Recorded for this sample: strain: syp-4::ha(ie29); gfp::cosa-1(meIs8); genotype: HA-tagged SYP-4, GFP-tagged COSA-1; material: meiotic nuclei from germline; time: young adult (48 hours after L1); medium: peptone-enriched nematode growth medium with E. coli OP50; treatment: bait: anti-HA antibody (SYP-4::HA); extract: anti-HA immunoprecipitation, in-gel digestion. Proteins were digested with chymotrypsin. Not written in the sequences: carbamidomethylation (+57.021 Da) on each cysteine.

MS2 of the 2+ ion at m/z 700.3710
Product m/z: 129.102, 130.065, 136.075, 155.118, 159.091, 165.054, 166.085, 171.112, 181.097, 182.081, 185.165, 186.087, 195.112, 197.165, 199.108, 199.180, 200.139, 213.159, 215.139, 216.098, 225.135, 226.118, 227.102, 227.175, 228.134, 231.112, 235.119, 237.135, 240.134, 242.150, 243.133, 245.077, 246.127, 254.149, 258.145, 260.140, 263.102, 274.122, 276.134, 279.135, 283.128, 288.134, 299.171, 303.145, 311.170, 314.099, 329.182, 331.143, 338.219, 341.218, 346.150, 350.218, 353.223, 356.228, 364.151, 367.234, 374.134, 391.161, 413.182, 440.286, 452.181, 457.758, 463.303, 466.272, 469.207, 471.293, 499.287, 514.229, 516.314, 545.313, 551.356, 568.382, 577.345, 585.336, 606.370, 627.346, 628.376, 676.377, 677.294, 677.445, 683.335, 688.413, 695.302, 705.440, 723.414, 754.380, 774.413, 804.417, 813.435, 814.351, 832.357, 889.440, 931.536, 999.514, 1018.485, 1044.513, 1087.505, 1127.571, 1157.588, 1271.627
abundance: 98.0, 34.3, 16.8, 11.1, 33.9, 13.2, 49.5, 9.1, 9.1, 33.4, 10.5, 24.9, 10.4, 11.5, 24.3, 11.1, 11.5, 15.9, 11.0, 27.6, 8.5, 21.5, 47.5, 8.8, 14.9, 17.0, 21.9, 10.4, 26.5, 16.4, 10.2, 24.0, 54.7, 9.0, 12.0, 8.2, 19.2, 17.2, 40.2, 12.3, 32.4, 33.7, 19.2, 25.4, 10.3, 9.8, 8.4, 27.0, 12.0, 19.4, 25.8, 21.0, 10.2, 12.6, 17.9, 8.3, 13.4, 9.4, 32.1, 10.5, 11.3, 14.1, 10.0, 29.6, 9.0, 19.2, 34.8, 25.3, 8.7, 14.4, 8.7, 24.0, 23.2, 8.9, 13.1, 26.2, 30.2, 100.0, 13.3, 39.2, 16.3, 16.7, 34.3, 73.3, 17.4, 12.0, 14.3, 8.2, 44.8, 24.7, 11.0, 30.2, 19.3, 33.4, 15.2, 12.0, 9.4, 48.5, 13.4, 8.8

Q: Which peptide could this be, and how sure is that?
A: KNILVHPEWTY
P(correct): 99%

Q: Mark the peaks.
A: imm. Y (136.075), imm. W (159.091), y(1) (182.081), b(2)-H2O (225.135), b(2)-NH3 (226.118), y(2) (283.128), b(3)-H2O (338.219), int NIL (341.218), int LVH (350.218), b(6)²⁺ (353.223), b(3) (356.228), int PEW (413.182), int NILV (440.286), b(8)-NH3²⁺ (457.758), int ILVH (463.303), b(8)²⁺ (466.272), y(3) (469.207), int PEWT (514.229), b(5)-NH3 (551.356), b(5) (568.382), y(5)-H2O (677.294), a(6) (677.445), b(6)-NH3 (688.413), y(5) (695.302), b(6) (705.440), y(6)-H2O (814.351), y(6) (832.357), b(8) (931.536), y(8) (1044.513), y(9) (1157.588)

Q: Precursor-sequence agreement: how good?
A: Computed m/z 700.3721, giving -1.5 ppm error.